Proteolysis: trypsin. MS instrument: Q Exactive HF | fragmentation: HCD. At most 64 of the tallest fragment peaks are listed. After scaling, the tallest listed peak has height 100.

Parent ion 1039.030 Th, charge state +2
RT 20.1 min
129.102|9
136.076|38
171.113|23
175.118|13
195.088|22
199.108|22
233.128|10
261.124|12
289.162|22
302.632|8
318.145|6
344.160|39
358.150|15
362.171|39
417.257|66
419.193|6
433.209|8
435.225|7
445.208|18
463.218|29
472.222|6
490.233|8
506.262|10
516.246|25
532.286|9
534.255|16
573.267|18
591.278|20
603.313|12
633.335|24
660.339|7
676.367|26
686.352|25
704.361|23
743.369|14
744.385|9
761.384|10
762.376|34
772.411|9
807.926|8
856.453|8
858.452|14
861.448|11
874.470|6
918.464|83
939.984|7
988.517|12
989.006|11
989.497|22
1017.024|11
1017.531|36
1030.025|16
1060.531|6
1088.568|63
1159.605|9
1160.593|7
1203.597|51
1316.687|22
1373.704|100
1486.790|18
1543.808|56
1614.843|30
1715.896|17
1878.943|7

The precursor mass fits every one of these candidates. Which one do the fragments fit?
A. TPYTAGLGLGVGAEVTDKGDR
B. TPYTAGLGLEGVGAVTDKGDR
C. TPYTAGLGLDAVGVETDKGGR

It's C: TPYTAGLGLDAVGVETDKGGR. Totals of matched b and y ions: 22 for A, 27 for B and 34 for C.

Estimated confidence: 99%
Fragment matches:
136.08  imm Y
171.11  a2
175.12  y1
199.11  b2
233.13  int PY-CO
261.12  int PY
289.16  y3
344.16  b3-H2O
362.17  b3
417.26  y4
433.21  int PYTA
435.23  a4
445.21  b4-H2O
463.22  b4
490.23  int PYTAG
506.26  a5
516.25  b5-H2O
532.29  y5
534.26  b5
573.27  b6-H2O
591.28  b6
603.31  int PYTAGL
633.34  y6
676.37  a7
686.35  b7-H2O
704.36  b7
743.37  b8-H2O
761.38  b8
762.38  y7
772.41  y16^2
807.93  y17^2
856.45  b9-H2O
858.45  y18^2
861.45  y8
874.47  b9
918.46  y9
939.98  y19^2
988.52  y20^2
989.50  b10
1017.53  y10
1030.03  prec-H2O^2
1060.53  b11
1088.57  y11
1159.61  b12
1203.60  y12
1316.69  y13
1373.70  y14
1486.79  y15
1543.81  y16
1614.84  y17
1715.90  y18
1878.94  y19